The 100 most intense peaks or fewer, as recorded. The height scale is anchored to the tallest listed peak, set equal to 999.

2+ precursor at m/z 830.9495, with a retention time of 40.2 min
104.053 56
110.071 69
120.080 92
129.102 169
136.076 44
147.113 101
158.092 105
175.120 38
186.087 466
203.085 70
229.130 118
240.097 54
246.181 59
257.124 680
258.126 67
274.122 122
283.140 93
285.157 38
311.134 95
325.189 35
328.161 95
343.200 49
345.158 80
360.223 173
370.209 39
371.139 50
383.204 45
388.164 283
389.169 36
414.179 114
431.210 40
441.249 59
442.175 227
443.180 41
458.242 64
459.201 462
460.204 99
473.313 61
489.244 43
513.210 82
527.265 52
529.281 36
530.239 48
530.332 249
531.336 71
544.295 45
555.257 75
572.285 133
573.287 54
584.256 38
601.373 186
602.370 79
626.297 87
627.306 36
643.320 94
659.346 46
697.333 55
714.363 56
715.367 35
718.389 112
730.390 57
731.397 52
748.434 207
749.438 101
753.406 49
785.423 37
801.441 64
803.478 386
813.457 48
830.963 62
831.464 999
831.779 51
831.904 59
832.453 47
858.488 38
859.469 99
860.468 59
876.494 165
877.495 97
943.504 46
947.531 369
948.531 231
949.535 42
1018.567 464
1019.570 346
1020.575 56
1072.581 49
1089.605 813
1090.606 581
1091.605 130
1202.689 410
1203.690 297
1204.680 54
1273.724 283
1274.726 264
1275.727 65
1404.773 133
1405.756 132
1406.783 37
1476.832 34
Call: NAAMAIAAAQFAGLNVK, 0.99
Mods: none; Molecular formula: C73H121N21O21S; Calculated mass: 1659.8767 Da; Error: +4.7 ppm; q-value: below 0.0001; Source protein: UDP-N-acetylmuramate (Amuc_0681, B2UPY3); Protein positions: 283-299; Organism: Akkermansia muciniphila; Precursor neutral mass: 1659.884 Da; Order not shown by the fragments: N1-A2, F11-A12, G13-L14
Identified fragments:
104.053  immonium M
120.080  immonium F
129.102  y1-H2O
147.113  y1
158.092  a2
186.087  b2
203.085  internal AM
229.130  a3
240.097  b3-NH3
246.181  y2
257.124  b3
258.126  b3 M+1
274.122  internal AAM
285.157  internal GLN
343.200  y3-NH3
345.158  internal AAMA
360.223  y3
371.139  b4-NH3
388.164  b4
389.169  b4 M+1
431.210  a5
442.175  b5-NH3
443.180  b5-NH3 M+1
459.201  b5
460.204  b5 M+1
530.332  y5
531.336  y5 M+1
544.295  a6
555.257  b6-NH3
572.285  b6
573.287  b6 M+1
626.297  b7-NH3
627.306  b7-NH3 M+1
643.320  b7
697.333  b8-NH3
714.363  b8
715.367  b8 M+1
748.434  y7
749.438  y7 M+1
859.469  y8-NH3
860.468  y8-NH3 M+1
876.494  y8
877.495  y8 M+1
947.531  y9
948.531  y9 M+1
949.535  y9 M+2
1018.567  y10
1019.570  y10 M+1
1020.575  y10 M+2
1072.581  y11-NH3
1089.605  y11
1090.606  y11 M+1
1091.605  y11 M+2
1202.689  y12
1203.690  y12 M+1
1273.724  y13
1274.726  y13 M+1
1275.727  y13 M+2
1404.773  y14

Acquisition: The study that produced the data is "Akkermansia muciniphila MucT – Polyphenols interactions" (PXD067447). Organism: Akkermansia muciniphila ATCC BAA-835. Sample details: strain: MucT (ATCC BAA-835); material: cells; medium: basal medium; treatment: vehicle control; time: 21 h. Protease for the digest: trypsin. Fragmentation: HCD; instrument: Orbitrap Exploris 480.